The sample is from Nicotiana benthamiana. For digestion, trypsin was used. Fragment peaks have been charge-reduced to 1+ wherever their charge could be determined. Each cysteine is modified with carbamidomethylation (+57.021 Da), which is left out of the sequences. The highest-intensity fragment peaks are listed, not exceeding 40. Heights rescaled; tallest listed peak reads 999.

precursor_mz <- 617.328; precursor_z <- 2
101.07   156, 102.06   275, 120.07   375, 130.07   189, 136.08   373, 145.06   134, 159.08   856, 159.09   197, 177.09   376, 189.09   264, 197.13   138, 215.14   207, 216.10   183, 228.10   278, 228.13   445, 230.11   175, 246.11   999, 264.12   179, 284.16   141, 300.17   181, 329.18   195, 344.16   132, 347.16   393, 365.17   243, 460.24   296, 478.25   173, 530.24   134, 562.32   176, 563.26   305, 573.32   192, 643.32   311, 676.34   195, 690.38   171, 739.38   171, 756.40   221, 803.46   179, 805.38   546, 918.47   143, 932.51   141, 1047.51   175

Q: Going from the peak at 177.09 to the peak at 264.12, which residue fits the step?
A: The interval measures 87.03 and matches serine (S), residue mass 87.03.

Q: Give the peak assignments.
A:
246.11 y_3-H2O
159.08 y_2-H2O
228.13 b_2
347.16 y_4-H2O
177.09 y_2
120.07 y_1
643.32 b_5
460.24 y_5-H2O
102.06 y_1-H2O
189.09 internal TS
365.17 y_4
756.40 b_6
215.14 internal LT
159.09 immonium W
329.18 b_3
573.32 y_6-H2O
216.10 internal NT
300.17 internal WL
264.12 y_3
230.11 internal TQ
478.25 y_5
739.38 b_6-NH3
101.07 immonium Q
197.13 internal LT-H2O
145.06 internal SG
530.24 internal NTQW
344.16 internal NTQ

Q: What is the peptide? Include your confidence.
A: INTQWLLTSGT
Assignment confidence: confident